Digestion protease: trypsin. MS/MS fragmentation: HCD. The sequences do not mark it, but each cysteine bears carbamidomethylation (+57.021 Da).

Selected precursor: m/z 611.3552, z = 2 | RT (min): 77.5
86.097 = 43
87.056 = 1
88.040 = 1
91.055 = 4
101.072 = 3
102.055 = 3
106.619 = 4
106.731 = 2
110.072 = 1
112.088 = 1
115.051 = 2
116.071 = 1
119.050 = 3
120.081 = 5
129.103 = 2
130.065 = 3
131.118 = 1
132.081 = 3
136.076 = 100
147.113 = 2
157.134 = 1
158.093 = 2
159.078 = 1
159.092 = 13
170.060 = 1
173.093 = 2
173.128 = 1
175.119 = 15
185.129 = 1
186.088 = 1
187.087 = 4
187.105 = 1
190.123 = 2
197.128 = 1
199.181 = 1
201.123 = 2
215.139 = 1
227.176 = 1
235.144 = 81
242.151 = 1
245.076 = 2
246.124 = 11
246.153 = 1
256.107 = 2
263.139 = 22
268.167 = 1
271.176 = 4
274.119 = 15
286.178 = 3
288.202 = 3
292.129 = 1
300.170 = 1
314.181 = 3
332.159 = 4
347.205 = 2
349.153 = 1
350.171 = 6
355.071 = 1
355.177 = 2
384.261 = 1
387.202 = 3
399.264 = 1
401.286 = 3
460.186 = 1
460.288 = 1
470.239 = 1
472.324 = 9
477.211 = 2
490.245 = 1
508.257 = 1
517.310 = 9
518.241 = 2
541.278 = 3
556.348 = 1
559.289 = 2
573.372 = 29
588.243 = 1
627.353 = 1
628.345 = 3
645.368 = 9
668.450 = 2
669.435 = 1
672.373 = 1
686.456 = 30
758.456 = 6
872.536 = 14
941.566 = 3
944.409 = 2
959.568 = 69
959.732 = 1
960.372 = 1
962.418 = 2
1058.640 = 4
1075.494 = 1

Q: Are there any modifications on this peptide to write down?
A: No, nothing to report.

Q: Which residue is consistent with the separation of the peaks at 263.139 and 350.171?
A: The residue matching the gap of 87.032 is serine (S), residue mass 87.032.

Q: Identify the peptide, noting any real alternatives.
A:
  YVSWLTAILR (confidence 99%)

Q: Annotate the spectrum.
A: 136.076 -> imm Y; 235.144 -> a(2)+; 959.568 -> y(8)+; 86.097 -> imm L/I; 686.456 -> y(6)+; 573.372 -> y(5)+; 263.139 -> b(2)+; 274.119 -> int. SW; 175.119 -> y(1)+; 872.536 -> y(7)+; 159.092 -> imm W; 246.124 -> int. SW-CO; 472.324 -> y(4)+; 350.171 -> b(3)+; 332.159 -> b(3)-H2O+; 271.176 -> y(2)-NH3+; 1058.640 -> y(9)+; 288.202 -> y(2)+; 941.566 -> y(8)-H2O+; 387.202 -> int. SWL; 401.286 -> y(3)+; 286.178 -> int. LTA; 518.241 -> b(4)-H2O+; 158.093 -> y(1)-NH3+; 256.107 -> int. SW-H2O; 668.450 -> y(6)-H2O+; 173.093 -> int. TA; 215.139 -> int. LT; 227.176 -> int. IL; 669.435 -> y(6)-NH3+; 384.261 -> y(3)-NH3+; 197.128 -> int. LT-H2O; 268.167 -> int. LTA-H2O; 185.129 -> int. AI; 199.181 -> int. IL-CO; 112.088 -> imm R-NH3; 157.134 -> int. AI-CO; 399.264 -> int. LTAI; 300.170 -> int. WL; 556.348 -> y(5)-NH3+
Probable co-eluting peptide: QGYQQLDEIIQGLTAR, charge 3, m/z 611.66; its peaks: 186.088 -> b(2)+; 347.205 -> y(3)+; 349.153 -> b(3)+; 460.288 -> y(4)+; 477.211 -> b(4)+; 517.310 -> y(5)+; 645.368 -> y(6)+; 758.456 -> y(7)+; 962.418 -> b(8)+